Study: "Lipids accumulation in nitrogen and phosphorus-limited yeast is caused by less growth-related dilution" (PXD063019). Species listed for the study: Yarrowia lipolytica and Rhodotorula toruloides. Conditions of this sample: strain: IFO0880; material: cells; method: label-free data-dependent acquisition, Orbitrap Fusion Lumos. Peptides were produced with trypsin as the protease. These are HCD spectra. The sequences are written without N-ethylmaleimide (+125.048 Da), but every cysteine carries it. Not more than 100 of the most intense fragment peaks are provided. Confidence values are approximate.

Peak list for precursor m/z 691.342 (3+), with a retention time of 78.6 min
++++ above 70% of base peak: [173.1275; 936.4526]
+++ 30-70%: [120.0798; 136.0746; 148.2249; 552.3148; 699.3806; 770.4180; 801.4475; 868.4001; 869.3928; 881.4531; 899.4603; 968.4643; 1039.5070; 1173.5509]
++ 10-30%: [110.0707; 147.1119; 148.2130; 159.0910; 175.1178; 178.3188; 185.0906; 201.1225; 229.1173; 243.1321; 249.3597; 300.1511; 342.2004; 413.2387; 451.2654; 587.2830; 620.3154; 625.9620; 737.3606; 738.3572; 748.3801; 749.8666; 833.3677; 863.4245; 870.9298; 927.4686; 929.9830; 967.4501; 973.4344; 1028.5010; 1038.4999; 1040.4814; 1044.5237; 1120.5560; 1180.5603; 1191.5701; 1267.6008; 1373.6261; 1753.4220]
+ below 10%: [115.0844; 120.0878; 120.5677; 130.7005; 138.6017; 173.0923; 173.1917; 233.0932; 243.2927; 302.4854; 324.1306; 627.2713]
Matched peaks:
imm H	110.0707
imm F	120.0798
imm Y	136.0746
a2	173.1275
y1	175.1178
b2	201.1225
IE internal	243.1321
EHG internal	324.1306
y3	451.2654
y4	552.3148
b10++	587.2830
y5	699.3806
y12++	749.8666
y6	770.4180
y14++	870.9298
b8	881.4531
y7	899.4603
y15++	936.4526
y8	1028.5010
b9	1044.5237
b10	1173.5509
y9	1191.5701
b12	1373.6261
Sequence: SIMIEHGLYEEAFTLYR [very high]
Mods: none
Chemical formula: C95H142N22O28S
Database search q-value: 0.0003
Precursor neutral mass: 2071.004 Da